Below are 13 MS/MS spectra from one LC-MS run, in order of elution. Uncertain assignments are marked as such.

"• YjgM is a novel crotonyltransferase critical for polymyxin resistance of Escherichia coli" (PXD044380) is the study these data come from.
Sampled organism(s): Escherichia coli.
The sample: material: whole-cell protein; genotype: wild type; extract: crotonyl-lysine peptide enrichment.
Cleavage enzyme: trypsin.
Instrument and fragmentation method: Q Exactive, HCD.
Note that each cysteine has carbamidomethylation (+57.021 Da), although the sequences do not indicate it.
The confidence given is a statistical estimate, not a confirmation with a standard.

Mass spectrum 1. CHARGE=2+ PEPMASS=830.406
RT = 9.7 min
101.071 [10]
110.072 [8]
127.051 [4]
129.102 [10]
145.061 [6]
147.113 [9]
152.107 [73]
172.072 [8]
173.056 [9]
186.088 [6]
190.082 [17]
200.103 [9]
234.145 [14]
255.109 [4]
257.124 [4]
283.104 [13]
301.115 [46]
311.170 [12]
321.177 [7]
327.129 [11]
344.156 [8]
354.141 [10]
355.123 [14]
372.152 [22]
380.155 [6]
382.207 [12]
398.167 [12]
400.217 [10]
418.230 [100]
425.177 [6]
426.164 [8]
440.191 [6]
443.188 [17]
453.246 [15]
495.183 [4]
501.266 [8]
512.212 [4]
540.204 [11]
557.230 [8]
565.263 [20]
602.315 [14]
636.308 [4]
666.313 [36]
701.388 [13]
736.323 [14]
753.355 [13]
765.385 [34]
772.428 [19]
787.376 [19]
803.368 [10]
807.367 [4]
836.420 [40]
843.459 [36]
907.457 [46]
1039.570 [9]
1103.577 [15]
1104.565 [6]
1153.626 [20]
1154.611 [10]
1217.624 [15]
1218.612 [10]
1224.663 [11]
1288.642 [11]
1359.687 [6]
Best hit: N(+0.98)GQAANK(+68.03)AAVTM(+15.99)PSSK
Certainty: fairly high, 85%
Not ruled out: NGQ(+0.98)AANK(+68.03)AAVTM(+15.99)PSSK (very low, 5%)
Matched intensity: 74%; Backbone bonds with an ion: 14 of 15; Protein match: Small ribosomal subunit protein uS8 (rpsH, P0A7W9); Precursor neutral mass: 1658.797 Da; Order taken from the database: N1-G2
Marked peaks (best match): y1 = 147.113, y2 = 234.145, y3 = 321.177, y4 = 418.230, y5 = 565.263, y6 = 666.313, y7 = 765.385, y8 = 836.420, y9 = 907.457, y10 = 1103.577, y11 = 1217.624, y13 = 1359.687, b2 = 173.056, b3 = 301.115, b4 = 372.152, b5 = 443.188, b6 = 557.230, b7 = 753.355, y1-H2O = 129.102, y4-H2O = 400.217, y5-CH4SO = 501.266, y6-CH4SO = 602.315, y7-CH4SO = 701.388, y9-CH4SO = 843.459, y11-CH4SO = 1153.626, y12-CH4SO = 1224.663, b3-H2O = 283.104, b4-H2O = 354.141, b4-NH3 = 355.123, b5-H2O = 425.177, b5-NH3 = 426.164, b6-NH3 = 540.204, b7-NH3 = 736.323, b8-NH3 = 807.367, a2 = 145.061, a4 = 344.156, internal GQ = 186.088, internal QA = 200.103, internal GQA = 257.124, internal NK(+68.03) = 311.170, internal ANK(+68.03) = 382.207, internal AANK(+68.03) = 453.246, Imm-Q = 101.071

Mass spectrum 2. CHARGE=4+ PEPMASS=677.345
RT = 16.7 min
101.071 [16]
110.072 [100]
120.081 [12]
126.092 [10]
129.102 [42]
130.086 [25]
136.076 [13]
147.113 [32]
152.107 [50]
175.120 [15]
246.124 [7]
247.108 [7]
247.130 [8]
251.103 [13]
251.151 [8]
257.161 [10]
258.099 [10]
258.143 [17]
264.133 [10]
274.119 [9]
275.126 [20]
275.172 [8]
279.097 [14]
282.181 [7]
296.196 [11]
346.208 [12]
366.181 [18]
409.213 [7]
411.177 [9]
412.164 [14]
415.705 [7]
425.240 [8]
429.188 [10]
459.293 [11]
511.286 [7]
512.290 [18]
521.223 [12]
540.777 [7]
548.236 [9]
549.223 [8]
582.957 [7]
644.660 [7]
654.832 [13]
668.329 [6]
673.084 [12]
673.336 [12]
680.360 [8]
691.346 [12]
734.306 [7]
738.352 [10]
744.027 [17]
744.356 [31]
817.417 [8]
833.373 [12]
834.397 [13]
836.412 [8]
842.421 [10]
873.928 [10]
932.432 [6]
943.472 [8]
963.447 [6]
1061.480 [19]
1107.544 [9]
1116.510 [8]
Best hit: QYHHPLAIHLDHHTK(+42.01)FDDIAQK
Certainty: very low, 35%
Precursor neutral mass: 2705.351 Da
Marked peaks: y1 = 147.113, y2 = 275.172, y3 = 346.208, y4 = 459.293, y7 = 836.412, y11²⁺ = 691.346, y14²⁺ = 873.928, y14³⁺ = 582.957, b3 = 429.188, b16³⁺ = 673.336, y1-H2O = 129.102, y1-NH3 = 130.086, y2-H2O = 257.161, y2-NH3 = 258.143, b2-H2O = 274.119, b3-H2O = 411.177, b3-NH3 = 412.164, b4-H2O = 548.236, b4-NH3 = 549.223, b7-NH3²⁺ = 415.705, b8-NH3 = 943.472, b9-NH3²⁺ = 540.777, b11-NH3²⁺ = 654.832, a1 = 101.071, a2 = 264.133, p-NH3⁴⁺ = 673.084, internal HH-CO = 247.130, internal IH = 251.151, internal HH = 275.126, internal PLA = 282.181, Imm-H = 110.072, Imm-F = 120.081, Imm-K(ac)-NH3 = 126.092, Imm-Y = 136.076

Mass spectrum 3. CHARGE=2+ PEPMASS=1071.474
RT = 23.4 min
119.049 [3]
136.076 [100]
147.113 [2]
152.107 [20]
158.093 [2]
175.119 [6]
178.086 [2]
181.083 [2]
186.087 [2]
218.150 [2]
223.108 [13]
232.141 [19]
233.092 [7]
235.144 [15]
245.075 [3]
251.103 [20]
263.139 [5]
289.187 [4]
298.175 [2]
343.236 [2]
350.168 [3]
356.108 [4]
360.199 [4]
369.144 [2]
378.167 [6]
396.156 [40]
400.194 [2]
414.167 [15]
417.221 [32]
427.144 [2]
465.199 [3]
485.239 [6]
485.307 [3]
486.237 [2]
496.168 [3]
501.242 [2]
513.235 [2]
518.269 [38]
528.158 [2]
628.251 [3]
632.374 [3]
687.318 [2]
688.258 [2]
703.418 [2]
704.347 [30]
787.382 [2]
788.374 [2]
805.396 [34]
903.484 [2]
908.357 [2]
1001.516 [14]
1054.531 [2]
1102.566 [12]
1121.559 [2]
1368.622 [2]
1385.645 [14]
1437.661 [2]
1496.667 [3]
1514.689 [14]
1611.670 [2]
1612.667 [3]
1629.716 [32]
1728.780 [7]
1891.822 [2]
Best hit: QEDANFSNN(+0.98)AM(+15.99)AEAFK(+68.03)AAK
Certainty: very low, 20%
Not ruled out: QEDANFSN(+0.98)NAM(+15.99)AEAFK(+68.03)AAK (very low, 15%)
Precursor neutral mass: 2140.933 Da
Marked peaks (best match): y1 = 147.113, y2 = 218.150, y3 = 289.187, y4 = 485.307, y5 = 632.374, y6 = 703.418, y8 = 903.484, y10 = 1121.559, y13 = 1437.661, b3-NH3 = 356.108, b4-NH3 = 427.144, b6-NH3 = 688.258

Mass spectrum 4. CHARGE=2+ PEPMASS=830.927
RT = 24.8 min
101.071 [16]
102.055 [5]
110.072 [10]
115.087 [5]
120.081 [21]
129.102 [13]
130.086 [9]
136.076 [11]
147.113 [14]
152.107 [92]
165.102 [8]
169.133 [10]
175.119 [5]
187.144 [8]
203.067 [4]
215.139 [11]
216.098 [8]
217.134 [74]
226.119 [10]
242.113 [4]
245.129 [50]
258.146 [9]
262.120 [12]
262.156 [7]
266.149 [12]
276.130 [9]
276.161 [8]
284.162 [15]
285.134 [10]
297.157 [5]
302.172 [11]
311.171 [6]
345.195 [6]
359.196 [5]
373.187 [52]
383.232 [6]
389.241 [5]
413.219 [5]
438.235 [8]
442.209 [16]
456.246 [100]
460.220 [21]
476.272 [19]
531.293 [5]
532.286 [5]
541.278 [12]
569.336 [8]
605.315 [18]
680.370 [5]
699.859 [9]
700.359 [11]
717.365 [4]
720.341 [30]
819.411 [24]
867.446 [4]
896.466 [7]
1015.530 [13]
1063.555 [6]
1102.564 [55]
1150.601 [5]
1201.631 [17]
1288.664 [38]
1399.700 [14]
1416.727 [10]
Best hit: PFQSVSK(+68.03)VDESLEK
Certainty: fairly high, 90%
Matched intensity: 60%; Backbone bonds with an ion: 11 of 13; Protein match: Chaperone protein HtpG (htpG, P0A6Z5); Precursor neutral mass: 1659.839 Da; Order taken from the database: P1-F2, L12-E13
Marked peaks: y1 = 147.113, y3 = 389.241, y4 = 476.272, y5 = 605.315, y6 = 720.341, y7 = 819.411, y8 = 1015.530, y9 = 1102.564, y10 = 1201.631, y11 = 1288.664, y12 = 1416.727, b2 = 245.129, b3 = 373.187, b4 = 460.220, y1-H2O = 129.102, y1-NH3 = 130.086, y2-H2O = 258.146, y12-NH3 = 1399.700, y12-H2O²⁺ = 699.859, y12-NH3²⁺ = 700.359, b4-H2O = 442.209, b5-H2O = 541.278, a2 = 217.134, a3 = 345.195, internal QS = 216.098, internal SK(+68.03)-H2O = 266.149, internal SK(+68.03) = 284.162, internal VSK(+68.03) = 383.232, Imm-Q = 101.071, Imm-E = 102.055, Imm-F = 120.081

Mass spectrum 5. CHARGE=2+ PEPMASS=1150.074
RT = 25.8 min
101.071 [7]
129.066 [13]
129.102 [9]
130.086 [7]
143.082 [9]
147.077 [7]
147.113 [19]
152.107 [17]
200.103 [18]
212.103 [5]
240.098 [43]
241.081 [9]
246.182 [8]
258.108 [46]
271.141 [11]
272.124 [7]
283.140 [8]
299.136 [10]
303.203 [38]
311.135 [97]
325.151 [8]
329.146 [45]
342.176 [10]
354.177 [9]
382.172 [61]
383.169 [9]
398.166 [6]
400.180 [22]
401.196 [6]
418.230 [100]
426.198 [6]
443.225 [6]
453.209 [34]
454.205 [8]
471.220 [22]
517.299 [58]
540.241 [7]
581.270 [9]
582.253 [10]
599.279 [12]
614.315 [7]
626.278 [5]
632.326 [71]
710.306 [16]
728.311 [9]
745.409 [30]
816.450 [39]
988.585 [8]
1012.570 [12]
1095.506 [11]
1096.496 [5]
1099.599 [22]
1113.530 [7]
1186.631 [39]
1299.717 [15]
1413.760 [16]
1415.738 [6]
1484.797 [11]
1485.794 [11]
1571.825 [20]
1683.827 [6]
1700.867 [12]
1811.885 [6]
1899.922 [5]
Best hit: EQAAAQESANLSSK(+68.03)AIDVN(+0.98)GVK
Certainty: low, 40%
Precursor neutral mass: 2298.133 Da
Marked peaks: y1 = 147.113, y2 = 246.182, y3 = 303.203, y4 = 418.230, y5 = 517.299, y6 = 632.326, y7 = 745.409, y8 = 816.450, y9 = 1012.570, y10 = 1099.599, y11 = 1186.631, y12 = 1299.717, y13 = 1413.760, y14 = 1484.797, y15 = 1571.825, y16 = 1700.867, b2 = 258.108, b3 = 329.146, b4 = 400.180, b5 = 471.220, b6 = 599.279, y1-H2O = 129.102, y1-NH3 = 130.086, y6-H2O = 614.315, b2-H2O = 240.098, b2-NH3 = 241.081, b3-H2O = 311.135, b4-H2O = 382.172, b5-H2O = 453.209, b6-H2O = 581.270, b6-NH3 = 582.253, b7-H2O = 710.306, b11-H2O = 1095.506, b11-NH3 = 1096.496, a5 = 443.225, internal AA = 143.082, internal QA = 200.103, internal QAA = 271.141, internal VN(+0.98)G = 272.124, internal QAAA = 342.176, Imm-Q = 101.071, y14 13C = 1485.794

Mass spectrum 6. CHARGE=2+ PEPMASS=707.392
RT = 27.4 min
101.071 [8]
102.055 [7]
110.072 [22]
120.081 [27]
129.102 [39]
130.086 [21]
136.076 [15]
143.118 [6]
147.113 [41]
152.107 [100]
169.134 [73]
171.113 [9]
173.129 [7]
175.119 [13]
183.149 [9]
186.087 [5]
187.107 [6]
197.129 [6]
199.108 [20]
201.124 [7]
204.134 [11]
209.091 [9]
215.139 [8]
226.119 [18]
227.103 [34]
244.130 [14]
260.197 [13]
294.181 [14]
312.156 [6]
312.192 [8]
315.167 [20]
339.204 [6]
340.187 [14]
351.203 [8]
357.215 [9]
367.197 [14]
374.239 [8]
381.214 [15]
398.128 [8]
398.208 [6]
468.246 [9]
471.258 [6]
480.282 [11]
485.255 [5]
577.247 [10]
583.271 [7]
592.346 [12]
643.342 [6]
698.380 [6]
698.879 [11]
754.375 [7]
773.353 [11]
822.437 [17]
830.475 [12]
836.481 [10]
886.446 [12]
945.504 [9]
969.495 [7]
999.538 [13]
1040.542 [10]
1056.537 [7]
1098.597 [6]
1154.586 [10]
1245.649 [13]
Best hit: GSVAVLIK(+68.03)DEEGK via the M+1 peak
Certainty: fairly high, 90%
Matched intensity: 25%; Backbone bonds with an ion: 7 of 12; Protein match: cAMP-activated global transcriptional regulator CRP (crp, P0ACK0); Precursor neutral mass: 1412.769 Da (M+1 peak); Order taken from the database: G1-V3, I7-K8, D9-E11
Marked peaks: y1 = 147.113, y2 = 204.134, y5 = 577.247, y7 = 886.446, y8 = 999.538, y9 = 1098.597, b3 = 244.130, b4 = 315.167, y1-H2O = 129.102, y1-NH3 = 130.086, y2-NH3 = 187.107, b3-H2O = 226.119, internal SVAV = 357.215, Imm-E = 102.055

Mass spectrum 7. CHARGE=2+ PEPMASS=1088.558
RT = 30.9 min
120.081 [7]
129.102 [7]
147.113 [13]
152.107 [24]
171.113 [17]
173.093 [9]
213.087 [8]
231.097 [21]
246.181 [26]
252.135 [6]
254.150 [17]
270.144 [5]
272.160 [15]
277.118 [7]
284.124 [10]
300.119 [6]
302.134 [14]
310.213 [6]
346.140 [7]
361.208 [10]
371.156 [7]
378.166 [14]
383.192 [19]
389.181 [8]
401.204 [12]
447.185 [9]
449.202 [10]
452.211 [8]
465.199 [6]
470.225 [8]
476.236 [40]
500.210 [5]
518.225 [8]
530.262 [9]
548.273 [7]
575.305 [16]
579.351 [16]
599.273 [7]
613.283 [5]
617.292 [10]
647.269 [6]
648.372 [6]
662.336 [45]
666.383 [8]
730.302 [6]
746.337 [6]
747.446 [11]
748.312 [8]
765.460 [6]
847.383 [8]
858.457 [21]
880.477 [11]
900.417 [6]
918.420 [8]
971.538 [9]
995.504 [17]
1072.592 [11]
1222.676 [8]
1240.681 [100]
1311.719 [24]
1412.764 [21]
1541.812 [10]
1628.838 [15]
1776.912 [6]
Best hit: VATEFSETAPATLK(+68.03)SVN(+0.98)DVK
Certainty: low, 40%
Precursor neutral mass: 2175.101 Da
Marked peaks: y1 = 147.113, y2 = 246.181, y3 = 361.208, y4 = 476.236, y5 = 575.305, y6 = 662.336, y7 = 858.457, y8 = 971.538, y9 = 1072.592, y11 = 1240.681, y12 = 1311.719, y13 = 1412.764, y14 = 1541.812, y15 = 1628.838, b2 = 171.113, b3 = 272.160, b4 = 401.204, b5 = 548.273, y1-H2O = 129.102, y11-H2O = 1222.676, b3-H2O = 254.150, b4-H2O = 383.192, b5-H2O = 530.262, b6-H2O = 617.292, b7-H2O = 746.337, b8-H2O = 847.383, b9-H2O = 918.420, internal AT = 173.093, internal TE-H2O = 213.087, internal TE = 231.097, internal TAP-H2O = 252.135, internal TAP = 270.144, internal EF = 277.118, internal ATE-H2O = 284.124, internal ATE = 302.134, internal LK(+68.03) = 310.213, internal TEF = 378.166, internal ATEF = 449.202, internal TEFS = 465.199, internal PATLK(+68.03) = 579.351, internal PATLK(+68.03)S = 666.383, Imm-F = 120.081

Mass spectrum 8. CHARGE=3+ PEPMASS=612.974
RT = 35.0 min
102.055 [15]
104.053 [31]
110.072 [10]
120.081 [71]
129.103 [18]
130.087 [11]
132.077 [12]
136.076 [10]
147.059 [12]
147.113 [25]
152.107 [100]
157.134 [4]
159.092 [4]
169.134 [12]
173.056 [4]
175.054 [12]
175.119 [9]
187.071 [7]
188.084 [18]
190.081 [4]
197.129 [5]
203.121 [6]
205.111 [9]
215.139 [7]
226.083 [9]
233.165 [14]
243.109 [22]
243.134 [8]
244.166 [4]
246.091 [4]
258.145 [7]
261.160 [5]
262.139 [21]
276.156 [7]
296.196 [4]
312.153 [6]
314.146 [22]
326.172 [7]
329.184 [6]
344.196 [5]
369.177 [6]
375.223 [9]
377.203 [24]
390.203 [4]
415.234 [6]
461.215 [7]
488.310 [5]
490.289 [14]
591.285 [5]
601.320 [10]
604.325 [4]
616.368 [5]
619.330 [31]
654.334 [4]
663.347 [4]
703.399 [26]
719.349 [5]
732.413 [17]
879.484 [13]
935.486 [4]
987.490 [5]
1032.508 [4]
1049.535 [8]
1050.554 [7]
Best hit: NQAFK(+68.03)N(+0.98)GEFIEITEK
Certainty: fairly high, 85%
Matched intensity: 43%; Backbone bonds with an ion: 10 of 14; Protein match: Alkyl hydroperoxide reductase C (ahpC, P0AE10); Precursor neutral mass: 1835.900 Da; Order taken from the database: N1-Q2, K5-E8
Marked peaks: y1 = 147.113, y2 = 276.156, y3 = 377.203, y4 = 490.289, y5 = 619.330, y6 = 732.413, y7 = 879.484, b2 = 243.109, b3 = 314.146, b4 = 461.215, y1-H2O = 129.103, y1-NH3 = 130.087, y2-H2O = 258.145, y5-H2O = 601.320, b2-NH3 = 226.083, internal K(+68.03)N(+0.98)G = 369.177, internal EFI = 390.203, internal AFK(+68.03) = 415.234, Imm-E = 102.055, Imm-F = 120.081

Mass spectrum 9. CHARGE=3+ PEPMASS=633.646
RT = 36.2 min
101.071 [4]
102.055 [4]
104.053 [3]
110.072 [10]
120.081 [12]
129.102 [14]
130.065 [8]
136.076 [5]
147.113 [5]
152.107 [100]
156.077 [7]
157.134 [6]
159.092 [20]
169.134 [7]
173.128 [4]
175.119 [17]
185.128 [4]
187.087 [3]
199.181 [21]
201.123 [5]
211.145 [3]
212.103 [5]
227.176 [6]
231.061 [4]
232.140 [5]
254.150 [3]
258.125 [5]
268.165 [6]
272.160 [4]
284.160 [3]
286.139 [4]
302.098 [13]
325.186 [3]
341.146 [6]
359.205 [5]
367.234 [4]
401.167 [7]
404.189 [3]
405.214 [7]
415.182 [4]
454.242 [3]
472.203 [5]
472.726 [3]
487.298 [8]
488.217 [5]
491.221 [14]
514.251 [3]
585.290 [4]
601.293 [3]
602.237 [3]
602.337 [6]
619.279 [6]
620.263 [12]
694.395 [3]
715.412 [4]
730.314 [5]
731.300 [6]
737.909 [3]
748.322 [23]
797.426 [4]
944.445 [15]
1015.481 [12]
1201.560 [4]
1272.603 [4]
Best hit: LIDDAVAWAK(+68.03)QQ(+0.98)SNDR
Certainty: very low, 30%
Not ruled out: LIDDAVAWAK(+68.03)Q(+0.98)QSNDR (very low, 10%)
Precursor neutral mass: 1897.916 Da
Marked peaks (best match): y1 = 175.119, y3 = 404.189, y4 = 491.221, y5 = 620.263, y6 = 748.322, y7 = 944.445, y7²⁺ = 472.726, y8 = 1015.481, y9 = 1201.560, y10 = 1272.603, b2 = 227.176, y6-H2O = 730.314, y6-NH3 = 731.300, a2 = 199.181, internal DAV = 286.139, internal DDA = 302.098, internal DDAV = 401.167, internal IDDA = 415.182, internal WAK(+68.03) = 454.242, Imm-Q = 101.071, Imm-W = 159.092

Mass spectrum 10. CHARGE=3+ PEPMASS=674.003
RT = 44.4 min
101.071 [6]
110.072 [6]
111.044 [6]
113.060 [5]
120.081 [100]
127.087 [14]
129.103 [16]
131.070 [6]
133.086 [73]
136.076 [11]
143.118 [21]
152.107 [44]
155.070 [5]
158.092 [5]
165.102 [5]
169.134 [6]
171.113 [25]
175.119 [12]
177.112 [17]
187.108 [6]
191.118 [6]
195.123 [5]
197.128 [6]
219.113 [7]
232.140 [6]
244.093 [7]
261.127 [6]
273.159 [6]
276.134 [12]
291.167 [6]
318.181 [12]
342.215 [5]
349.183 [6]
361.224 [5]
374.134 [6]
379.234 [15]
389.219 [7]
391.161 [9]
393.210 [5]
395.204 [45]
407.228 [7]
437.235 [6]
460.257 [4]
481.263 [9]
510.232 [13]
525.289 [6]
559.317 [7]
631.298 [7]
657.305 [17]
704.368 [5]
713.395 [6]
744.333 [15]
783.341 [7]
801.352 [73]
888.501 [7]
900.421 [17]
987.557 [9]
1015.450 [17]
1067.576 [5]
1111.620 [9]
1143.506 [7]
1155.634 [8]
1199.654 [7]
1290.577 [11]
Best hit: LAFAGLK(+68.03)YADVGSFDYGR via the M+2 peak
Certainty: fairly high, 90%
Matched intensity: 50%; Backbone bonds with an ion: 10 of 17; Protein match: Outer membrane porin F (ompF, P02931); Precursor neutral mass: 2018.987 Da (M+2 peak); Order taken from the database: L1-G5, L6-A9
Marked peaks: y1 = 175.119, y2 = 232.140, y3 = 395.204, y4 = 510.232, y5 = 657.305, y6 = 744.333, y7 = 801.352, y8 = 900.421, y9 = 1015.450, b5 = 460.257, y1-NH3 = 158.092, y7-H2O = 783.341, b11-H2O = 1199.654, internal GL-CO = 143.118, internal GL = 171.113, internal AF-CO = 191.118, internal AF = 219.113, internal FAG = 276.134, internal FAGL = 389.219, Imm-F = 120.081, Imm-Y = 136.076

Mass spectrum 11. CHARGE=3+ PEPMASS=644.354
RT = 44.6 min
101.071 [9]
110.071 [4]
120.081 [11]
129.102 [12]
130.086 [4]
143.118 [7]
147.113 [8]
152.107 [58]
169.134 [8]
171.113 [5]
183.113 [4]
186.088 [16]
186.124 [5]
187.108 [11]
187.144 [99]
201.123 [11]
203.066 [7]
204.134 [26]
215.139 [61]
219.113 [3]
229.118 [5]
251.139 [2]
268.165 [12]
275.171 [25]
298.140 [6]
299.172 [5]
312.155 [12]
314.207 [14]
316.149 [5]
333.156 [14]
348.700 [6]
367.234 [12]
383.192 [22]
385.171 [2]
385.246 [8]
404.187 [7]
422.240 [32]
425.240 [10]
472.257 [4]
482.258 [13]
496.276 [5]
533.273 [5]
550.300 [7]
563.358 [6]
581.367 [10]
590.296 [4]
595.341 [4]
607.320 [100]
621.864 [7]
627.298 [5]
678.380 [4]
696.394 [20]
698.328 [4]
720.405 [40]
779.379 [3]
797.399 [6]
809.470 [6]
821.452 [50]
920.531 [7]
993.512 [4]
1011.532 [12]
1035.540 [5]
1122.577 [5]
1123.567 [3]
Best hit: TLVAK(+68.03)DLSDVTLGQFAGK
Certainty: fairly high, 90%
Matched intensity: 86%; Backbone bonds with an ion: 16 of 17; Protein match: Thiol peroxidase (tpx, P0A864); Precursor neutral mass: 1930.040 Da; Order taken from the database: T1-L2
Marked peaks: y1 = 147.113, y2 = 204.134, y3 = 275.171, y4 = 422.240, y5 = 550.300, y6 = 607.320, y7 = 720.405, y8 = 821.452, y10 = 1035.540, y11 = 1122.577, b2 = 215.139, b3 = 314.207, b4 = 385.246, b5 = 581.367, b6 = 696.394, b6²⁺ = 348.700, b7 = 809.470, b9 = 1011.532, y1-H2O = 129.102, y1-NH3 = 130.086, y2-H2O = 186.124, y2-NH3 = 187.108, y5-NH3 = 533.273, y6-NH3 = 590.296, b4-H2O = 367.234, b5-H2O = 563.358, b6-H2O = 678.380, a2 = 187.144, internal VA-CO = 143.118, internal VA = 171.113, internal LS-H2O = 183.113, internal GQ = 186.088, internal LS = 201.123, internal SD = 203.066, internal FA = 219.113, internal DL = 229.118, internal AK(+68.03) = 268.165, internal DLS-H2O = 298.140, internal LGQ = 299.172, internal K(+68.03)D = 312.155, internal DLS = 316.149, internal GQF = 333.156, internal AK(+68.03)D = 383.192, internal K(+68.03)DL = 425.240, internal VAK(+68.03)D = 482.258, internal AK(+68.03)DL = 496.276, Imm-Q = 101.071, Imm-F = 120.081

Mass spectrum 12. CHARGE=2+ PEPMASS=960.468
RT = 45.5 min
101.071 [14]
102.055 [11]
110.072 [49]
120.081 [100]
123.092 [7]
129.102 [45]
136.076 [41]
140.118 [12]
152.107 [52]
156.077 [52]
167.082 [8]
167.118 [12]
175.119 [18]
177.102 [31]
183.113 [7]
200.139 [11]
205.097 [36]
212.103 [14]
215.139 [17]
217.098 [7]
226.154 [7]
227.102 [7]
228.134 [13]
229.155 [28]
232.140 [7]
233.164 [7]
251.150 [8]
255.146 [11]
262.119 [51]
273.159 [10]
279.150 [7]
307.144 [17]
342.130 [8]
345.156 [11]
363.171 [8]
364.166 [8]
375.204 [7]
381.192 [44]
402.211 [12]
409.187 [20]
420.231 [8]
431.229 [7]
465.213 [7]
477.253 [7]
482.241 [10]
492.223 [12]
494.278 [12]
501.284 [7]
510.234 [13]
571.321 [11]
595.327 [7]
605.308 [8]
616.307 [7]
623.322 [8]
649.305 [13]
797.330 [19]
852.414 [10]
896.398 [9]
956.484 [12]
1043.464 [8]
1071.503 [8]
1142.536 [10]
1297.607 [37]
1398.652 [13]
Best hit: GFGFITPEDGSK(+68.03)DVFVH
Certainty: fairly high, 90%
Matched intensity: 52%; Backbone bonds with an ion: 12 of 16; Protein match: Cold shock-like protein CspE (cspE, P0A974); Precursor neutral mass: 1918.921 Da; Order taken from the database: G1-F2, P7-E8, G10-K12
Marked peaks: y1 = 156.077, y2 = 255.146, y3 = 402.211, y4 = 501.284, y5 = 616.307, y8 = 956.484, y9 = 1071.503, y11 = 1297.607, y11²⁺ = 649.305, y12 = 1398.652, b2 = 205.097, b3 = 262.119, b4 = 409.187, b6 = 623.322, b6-H2O = 605.308, a2 = 177.102, a4 = 381.192, a6 = 595.327, internal IT = 215.139, internal PE = 227.102, internal PED = 342.130, Imm-E = 102.055, Imm-H = 110.072, Imm-F = 120.081

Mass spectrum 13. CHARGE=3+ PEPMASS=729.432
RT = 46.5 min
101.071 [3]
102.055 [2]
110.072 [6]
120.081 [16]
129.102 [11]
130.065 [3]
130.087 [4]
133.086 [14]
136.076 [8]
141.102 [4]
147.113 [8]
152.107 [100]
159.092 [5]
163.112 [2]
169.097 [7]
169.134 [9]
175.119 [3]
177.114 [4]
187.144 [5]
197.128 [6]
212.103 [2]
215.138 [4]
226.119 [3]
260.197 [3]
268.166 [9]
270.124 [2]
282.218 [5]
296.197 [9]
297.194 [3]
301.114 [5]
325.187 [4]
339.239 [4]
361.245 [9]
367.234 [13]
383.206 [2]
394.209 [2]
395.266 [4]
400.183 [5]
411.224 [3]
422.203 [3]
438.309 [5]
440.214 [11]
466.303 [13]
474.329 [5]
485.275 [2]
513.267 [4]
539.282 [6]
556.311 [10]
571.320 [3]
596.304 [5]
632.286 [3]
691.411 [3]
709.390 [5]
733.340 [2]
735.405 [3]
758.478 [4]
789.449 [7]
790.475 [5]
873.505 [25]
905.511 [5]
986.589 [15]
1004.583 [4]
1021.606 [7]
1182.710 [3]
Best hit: APVVVPAGVDVK(+68.03)IN(+0.98)GQVITIK
Certainty: fairly high, 90%
Matched intensity: 45%; Backbone bonds with an ion: 15 of 20; Protein match: Large ribosomal subunit protein uL6 (rplF, P0AG57); Precursor neutral mass: 2185.274 Da; Order taken from the database: A1-P2, P6-G8, G15-V17
Marked peaks: y1 = 147.113, y2 = 260.197, y3 = 361.245, y4 = 474.329, y7 = 758.478, y8 = 873.505, y9 = 986.589, y10 = 1182.710, b2 = 169.097, b3 = 268.166, b4 = 367.234, b5 = 466.303, b8 = 691.411, b9 = 790.475, b10 = 905.511, b11 = 1004.583, y1-H2O = 129.102, y1-NH3 = 130.087, a2 = 141.102, a4 = 339.239, a5 = 438.309, internal PAG = 226.119, internal PVV = 296.197, internal N(+0.98)GQ = 301.114, internal VPAG = 325.187, internal PVVV = 395.266, internal N(+0.98)GQV = 400.183, internal DVK(+68.03) = 411.224, internal PAGVD = 440.214, internal PAGVDV = 539.282, Imm-Q = 101.071